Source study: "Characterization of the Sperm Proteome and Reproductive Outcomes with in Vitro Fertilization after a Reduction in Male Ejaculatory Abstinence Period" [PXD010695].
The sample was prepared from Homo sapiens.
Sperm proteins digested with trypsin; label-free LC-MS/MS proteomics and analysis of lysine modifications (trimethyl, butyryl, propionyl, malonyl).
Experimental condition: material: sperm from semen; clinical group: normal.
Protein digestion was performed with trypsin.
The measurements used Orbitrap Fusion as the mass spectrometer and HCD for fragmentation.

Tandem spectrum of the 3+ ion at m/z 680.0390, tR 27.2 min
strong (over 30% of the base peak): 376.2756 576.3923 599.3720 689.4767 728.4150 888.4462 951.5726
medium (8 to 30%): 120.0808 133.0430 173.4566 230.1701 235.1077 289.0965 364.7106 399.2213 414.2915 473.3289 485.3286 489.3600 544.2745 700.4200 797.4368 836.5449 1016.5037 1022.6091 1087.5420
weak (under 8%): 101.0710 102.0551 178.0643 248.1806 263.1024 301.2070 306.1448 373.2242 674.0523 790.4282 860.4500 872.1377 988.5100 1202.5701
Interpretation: (tmt)-AIANEC(cam)QAN(deam)FISIK(tmt) [confident]
Elemental formula: C84[13C]8H150N20[15N]2O27S; Monoisotopic mass: 2037.0971 Da; Explained intensity: 84%; Backbone bonds with an ion: 13 of 13; Source protein: Transitional endoplasmic reticulum ATPase (VCP, P55072); Position in protein: 530-543; Protein's organism: Homo sapiens; Neutral mass: 2037.095 Da
Annotated peaks:
m/z 101.0710: imm(Q)
m/z 102.0551: imm(E)
m/z 120.0808: imm(F)
m/z 133.0430: imm(C(cam))
m/z 230.1701: whole tag
m/z 235.1077: internal-N(deam)F-CO
m/z 263.1024: internal-N(deam)F
m/z 289.0965: internal-C(cam)Q
m/z 301.2070: b1
m/z 376.2756: y1
m/z 414.2915: b2
m/z 485.3286: b3
m/z 489.3600: y2
m/z 576.3923: y3
m/z 599.3720: b4
m/z 689.4767: y4
m/z 700.4200: a5
m/z 728.4150: b5
m/z 836.5449: y5
m/z 860.4500: y13-H2O²⁺
m/z 888.4462: b6
m/z 951.5726: y6
m/z 988.5100: a7
m/z 1016.5037: b7
m/z 1022.6091: y7
m/z 1087.5420: b8
m/z 1202.5701: b9